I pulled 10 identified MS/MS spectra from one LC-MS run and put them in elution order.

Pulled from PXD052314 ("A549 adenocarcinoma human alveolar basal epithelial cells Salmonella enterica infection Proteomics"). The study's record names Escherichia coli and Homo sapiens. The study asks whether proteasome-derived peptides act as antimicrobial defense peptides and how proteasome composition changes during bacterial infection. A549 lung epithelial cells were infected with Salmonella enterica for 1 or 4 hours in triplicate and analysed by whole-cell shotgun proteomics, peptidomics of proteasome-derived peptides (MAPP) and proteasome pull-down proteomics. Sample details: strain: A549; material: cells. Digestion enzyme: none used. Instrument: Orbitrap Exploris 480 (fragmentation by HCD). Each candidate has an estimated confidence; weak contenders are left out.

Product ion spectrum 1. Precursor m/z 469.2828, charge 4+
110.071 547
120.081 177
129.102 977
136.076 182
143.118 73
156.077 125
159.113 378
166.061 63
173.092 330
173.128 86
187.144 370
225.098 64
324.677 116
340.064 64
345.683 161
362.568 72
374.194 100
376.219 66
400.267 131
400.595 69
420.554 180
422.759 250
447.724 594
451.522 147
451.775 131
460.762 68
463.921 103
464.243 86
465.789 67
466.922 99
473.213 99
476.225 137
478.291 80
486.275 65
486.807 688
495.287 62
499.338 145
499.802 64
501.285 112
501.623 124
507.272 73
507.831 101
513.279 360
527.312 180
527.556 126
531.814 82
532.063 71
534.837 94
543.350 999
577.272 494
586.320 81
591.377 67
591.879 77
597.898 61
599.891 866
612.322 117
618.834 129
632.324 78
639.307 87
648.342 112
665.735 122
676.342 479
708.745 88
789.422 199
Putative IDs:
1. FRGDTVLLKGKKRREA (probable)
Identified fragments: imm F (120.08) | y9+++ (362.57) | y10+++ (400.27) | y7++ (422.76) | b4 (476.23) | y8-NH3++ (478.29) | y8++ (486.81) | y9-NH3++ (534.84) | y9++ (543.35) | b5 (577.27) | y10-NH3++ (591.38) | y10-NH3++ 13C (591.88) | y10++ (599.89) | a6 (648.34) | b6 (676.34) | b7 (789.42)

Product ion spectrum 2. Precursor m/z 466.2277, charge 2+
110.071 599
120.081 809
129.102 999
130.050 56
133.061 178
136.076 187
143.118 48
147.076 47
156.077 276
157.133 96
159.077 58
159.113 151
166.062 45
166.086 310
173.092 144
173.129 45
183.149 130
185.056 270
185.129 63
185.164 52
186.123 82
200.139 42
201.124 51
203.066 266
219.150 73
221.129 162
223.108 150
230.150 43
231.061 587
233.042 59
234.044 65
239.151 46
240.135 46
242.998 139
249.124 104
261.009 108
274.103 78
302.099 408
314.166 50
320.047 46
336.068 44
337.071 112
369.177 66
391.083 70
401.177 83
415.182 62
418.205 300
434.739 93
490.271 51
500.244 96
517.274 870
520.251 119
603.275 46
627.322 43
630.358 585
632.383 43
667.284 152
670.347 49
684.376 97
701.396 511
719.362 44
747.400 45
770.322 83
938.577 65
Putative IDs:
1. DDALVRQD (confident)
Identified fragments: a2 (203.07) | b2 (231.06) | a3 (274.10) | b3 (302.10) | y3-NH3 (401.18) | b4 (415.18) | y3 (418.21) | y4-NH3 (500.24) | y4 (517.27) | y5 (630.36) | b6 (670.35) | y6 (701.40)

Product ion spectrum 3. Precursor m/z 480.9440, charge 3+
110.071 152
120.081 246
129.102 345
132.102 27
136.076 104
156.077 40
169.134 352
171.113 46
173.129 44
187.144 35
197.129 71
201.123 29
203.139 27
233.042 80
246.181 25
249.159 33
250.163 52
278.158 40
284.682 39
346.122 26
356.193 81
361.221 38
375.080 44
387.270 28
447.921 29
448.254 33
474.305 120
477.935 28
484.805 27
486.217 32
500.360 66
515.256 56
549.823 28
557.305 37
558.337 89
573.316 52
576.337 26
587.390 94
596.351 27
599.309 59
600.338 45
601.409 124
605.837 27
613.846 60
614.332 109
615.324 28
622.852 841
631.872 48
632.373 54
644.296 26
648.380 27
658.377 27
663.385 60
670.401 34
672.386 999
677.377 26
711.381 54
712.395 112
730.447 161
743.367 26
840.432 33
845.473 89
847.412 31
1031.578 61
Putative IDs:
1. PVGRSVDETLRLV (confident)
Identified fragments: a2 (169.13) | b2 (197.13) | internal DET (346.12) | b7++ (356.19) | y3 (387.27) | y4 (500.36) | b6 (596.35) | y5 (601.41) | b11++ (605.84) | y11-H2O++ (613.85) | y11-NH3++ (614.33) | y11++ (622.85) | y12-H2O++ (663.39) | y12++ (672.39) | b7 (711.38) | y6 (730.45) | b8 (840.43) | y7 (845.47) | y9 (1031.58)

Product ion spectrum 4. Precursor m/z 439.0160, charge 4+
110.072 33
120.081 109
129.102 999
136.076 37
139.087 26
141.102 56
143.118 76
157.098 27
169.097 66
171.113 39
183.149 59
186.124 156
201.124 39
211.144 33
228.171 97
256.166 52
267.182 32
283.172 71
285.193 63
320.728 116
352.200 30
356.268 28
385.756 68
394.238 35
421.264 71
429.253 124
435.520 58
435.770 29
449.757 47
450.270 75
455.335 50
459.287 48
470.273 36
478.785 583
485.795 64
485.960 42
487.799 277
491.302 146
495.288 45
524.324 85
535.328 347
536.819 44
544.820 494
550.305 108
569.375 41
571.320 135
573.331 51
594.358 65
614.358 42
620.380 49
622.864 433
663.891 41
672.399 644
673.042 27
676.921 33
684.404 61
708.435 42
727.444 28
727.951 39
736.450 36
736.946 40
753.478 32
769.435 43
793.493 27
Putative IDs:
1. NGKTLGILGLGRIGREV (confident)
Identified fragments: b12+++ (394.24) | y8++ (450.27) | y9-NH3++ (470.27) | y9++ (478.79) | y10++ (535.33) | b6 (571.32) | y5 (573.33) | y12++ (620.38) | y13++ (676.92) | b7 (684.40) | y14++ (727.44) | y14++ 13C (727.95) | y7-NH3 (769.44)

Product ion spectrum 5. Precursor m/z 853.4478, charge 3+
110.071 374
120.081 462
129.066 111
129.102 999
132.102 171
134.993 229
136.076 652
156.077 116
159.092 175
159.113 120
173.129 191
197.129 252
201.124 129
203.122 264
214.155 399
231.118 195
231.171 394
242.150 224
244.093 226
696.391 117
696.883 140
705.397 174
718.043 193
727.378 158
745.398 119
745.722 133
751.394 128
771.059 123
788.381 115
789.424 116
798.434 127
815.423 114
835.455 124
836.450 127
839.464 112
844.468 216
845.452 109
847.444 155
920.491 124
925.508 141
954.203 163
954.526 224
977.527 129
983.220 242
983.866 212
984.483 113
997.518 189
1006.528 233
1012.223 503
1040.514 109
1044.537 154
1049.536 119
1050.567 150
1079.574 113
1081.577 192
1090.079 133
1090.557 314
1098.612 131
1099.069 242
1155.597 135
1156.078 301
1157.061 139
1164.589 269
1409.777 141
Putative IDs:
1. QLTAEKRVATPVDWKDGDSVMVL (probable)
Identified fragments: y1 (132.10) | imm W (159.09) | a2 (214.16) | y2 (231.17) | b2 (242.15) | b13-H2O++ (696.39) | b13-NH3++ (696.88) | b13++ (705.40) | b14-H2O++ (789.42) | b14++ (798.43) | precursor-H2O+++ (847.44) | b19++ (1049.54) | b20-NH3++ (1090.56) | b20++ (1099.07) | b21-NH3++ (1156.08) | b21++ (1164.59) | b13 (1409.78)

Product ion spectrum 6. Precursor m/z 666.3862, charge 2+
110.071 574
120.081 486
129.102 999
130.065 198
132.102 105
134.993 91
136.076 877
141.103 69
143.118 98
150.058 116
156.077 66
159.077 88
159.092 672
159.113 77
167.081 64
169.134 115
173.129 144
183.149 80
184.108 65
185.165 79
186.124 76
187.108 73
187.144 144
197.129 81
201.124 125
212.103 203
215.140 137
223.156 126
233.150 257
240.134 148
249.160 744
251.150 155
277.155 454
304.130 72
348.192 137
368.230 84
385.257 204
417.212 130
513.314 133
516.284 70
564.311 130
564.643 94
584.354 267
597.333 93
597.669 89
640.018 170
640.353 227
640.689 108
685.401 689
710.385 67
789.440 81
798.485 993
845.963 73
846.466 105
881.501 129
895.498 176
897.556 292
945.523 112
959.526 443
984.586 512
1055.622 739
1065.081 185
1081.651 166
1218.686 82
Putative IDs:
1. LYASVLTAQPRL (confident)
Identified fragments: y1 (132.10) | imm Y (136.08) | internal AS (159.08) | internal SV-CO (159.11) | internal SV (187.11) | internal LT-CO (187.14) | internal LT-H2O (197.13) | internal LT (215.14) | a2 (249.16) | b2 (277.16) | b3 (348.19) | y3-NH3 (368.23) | y3 (385.26) | b4-H2O (417.21) | y4 (513.31) | b5-H2O (516.28) | y5 (584.35) | y6 (685.40) | y7 (798.49) | y8 (897.56) | y9 (984.59) | y10 (1055.62) | y11 (1218.69)

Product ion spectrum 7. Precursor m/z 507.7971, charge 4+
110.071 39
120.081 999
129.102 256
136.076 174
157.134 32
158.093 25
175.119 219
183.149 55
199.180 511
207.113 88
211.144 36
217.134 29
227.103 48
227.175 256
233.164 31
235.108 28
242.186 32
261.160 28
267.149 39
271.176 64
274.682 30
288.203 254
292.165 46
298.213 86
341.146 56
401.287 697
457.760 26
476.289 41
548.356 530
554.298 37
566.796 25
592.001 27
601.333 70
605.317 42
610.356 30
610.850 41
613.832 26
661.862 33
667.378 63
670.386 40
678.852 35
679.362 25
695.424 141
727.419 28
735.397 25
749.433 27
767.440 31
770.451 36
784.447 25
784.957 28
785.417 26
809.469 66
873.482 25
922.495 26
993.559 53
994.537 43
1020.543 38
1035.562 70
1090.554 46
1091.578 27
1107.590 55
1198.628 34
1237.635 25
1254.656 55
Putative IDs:
1. LLAYKIKYPENFFLLR (confident)
Identified fragments: imm F (120.08) | imm Y (136.08) | y1-NH3 (158.09) | y1 (175.12) | a2 (199.18) | internal AY-CO (207.11) | internal PE (227.10) | b2 (227.18) | internal FL-CO (233.16) | internal AY (235.11) | internal KI (242.19) | internal FL (261.16) | y2-NH3 (271.18) | y4++ (274.68) | y2 (288.20) | internal YK (292.17) | b3 (298.21) | internal PEN (341.15) | y3 (401.29) | internal LAYK (476.29) | y4 (548.36) | y14+++ (601.33) | b10++ (610.36) | b11++ (667.38) | y5 (695.42) | y12++ (784.45) | y6 (809.47) | y8 (1035.56) | y9 (1198.63)

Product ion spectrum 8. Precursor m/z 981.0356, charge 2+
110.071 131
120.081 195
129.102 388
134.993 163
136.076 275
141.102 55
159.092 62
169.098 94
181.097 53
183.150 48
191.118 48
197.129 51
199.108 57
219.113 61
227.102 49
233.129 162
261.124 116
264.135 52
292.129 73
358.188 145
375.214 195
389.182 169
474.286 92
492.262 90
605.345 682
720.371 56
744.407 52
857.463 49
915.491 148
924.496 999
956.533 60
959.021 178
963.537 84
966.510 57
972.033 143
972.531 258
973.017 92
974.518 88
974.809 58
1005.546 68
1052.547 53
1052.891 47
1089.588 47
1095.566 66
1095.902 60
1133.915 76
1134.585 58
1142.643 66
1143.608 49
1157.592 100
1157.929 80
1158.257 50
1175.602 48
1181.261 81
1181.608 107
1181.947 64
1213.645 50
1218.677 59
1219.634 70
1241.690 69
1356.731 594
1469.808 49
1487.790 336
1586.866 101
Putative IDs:
1. AFRVPTANVSVVDLTCRL (confident)
Identified fragments: imm F (120.08) | internal PT-H2O (181.10) | a2 (191.12) | internal VP (197.13) | internal PT (199.11) | b2 (219.11) | b3-NH3 (358.19) | b3 (375.21) | b4 (474.29) | y4 (492.26) | y5 (605.35) | y6 (720.37) | y14++ (744.41) | b8 (857.46) | b17++ (915.49) | b9 (956.53) | precursor-H2O++ (972.03) | precursor-NH3++ (972.53) | y9 (1005.55) | b11 (1142.64) | b12 (1241.69) | b13 (1356.73) | b14 (1469.81) | y14 (1487.79) | y15 (1586.87)

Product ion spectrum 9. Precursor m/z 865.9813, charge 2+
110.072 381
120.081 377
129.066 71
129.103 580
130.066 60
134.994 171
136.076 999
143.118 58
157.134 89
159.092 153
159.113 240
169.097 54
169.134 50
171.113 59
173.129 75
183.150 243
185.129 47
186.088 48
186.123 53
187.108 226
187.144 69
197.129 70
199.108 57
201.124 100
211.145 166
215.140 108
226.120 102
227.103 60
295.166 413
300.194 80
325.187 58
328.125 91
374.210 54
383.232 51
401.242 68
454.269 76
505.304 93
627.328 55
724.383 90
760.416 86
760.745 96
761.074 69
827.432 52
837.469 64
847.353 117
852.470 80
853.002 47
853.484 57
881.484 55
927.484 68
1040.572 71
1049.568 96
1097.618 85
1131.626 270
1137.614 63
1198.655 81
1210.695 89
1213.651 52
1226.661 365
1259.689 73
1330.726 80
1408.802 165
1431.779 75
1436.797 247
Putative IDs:
1. SVLTAQPRLMEPIYL (confident)
Identified fragments: imm Y (136.08) | a2 (159.11) | b2-H2O (169.10) | internal PI-CO (183.15) | b2 (187.11) | internal LT-CO (187.14) | internal LT-H2O (197.13) | internal EP-CO (199.11) | internal PI (211.15) | internal LT (215.14) | internal QP (226.12) | internal EP (227.10) | y2 (295.17) | b3 (300.19) | internal PIY (374.21) | b4-H2O (383.23) | b4 (401.24) | b5-H2O (454.27) | y4 (505.30) | internal PRLME (627.33) | internal PRLMEP (724.38) | b8 (853.48) | b10 (1097.62) | y9 (1131.63) | b11 (1226.66) | y10 (1259.69) | y11 (1330.73) | a13 (1408.80) | y12 (1431.78) | b13 (1436.80)

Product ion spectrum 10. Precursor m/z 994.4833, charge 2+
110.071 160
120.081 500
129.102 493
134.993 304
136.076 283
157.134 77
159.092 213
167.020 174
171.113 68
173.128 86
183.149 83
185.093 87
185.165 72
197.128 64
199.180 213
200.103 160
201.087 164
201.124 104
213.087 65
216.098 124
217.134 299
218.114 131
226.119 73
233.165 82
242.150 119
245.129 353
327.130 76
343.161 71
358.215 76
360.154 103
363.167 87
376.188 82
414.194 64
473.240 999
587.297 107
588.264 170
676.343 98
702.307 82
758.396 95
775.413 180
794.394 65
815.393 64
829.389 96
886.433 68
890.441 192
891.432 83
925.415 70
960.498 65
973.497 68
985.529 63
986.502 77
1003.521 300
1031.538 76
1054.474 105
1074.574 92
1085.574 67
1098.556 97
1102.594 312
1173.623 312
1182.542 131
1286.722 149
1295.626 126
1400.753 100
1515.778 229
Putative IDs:
1. STMAFKQMEQISQFLQA (probable)
Identified fragments: imm F (120.08) | y2-H2O (200.10) | y2-NH3 (201.09) | y2 (218.11) | y6-NH3 (676.34) | b7 (794.39) | b14++ (829.39) | y15-H2O++ (891.43) | b8 (925.42) | b9 (1054.47) | b10 (1182.54) | b11 (1295.63)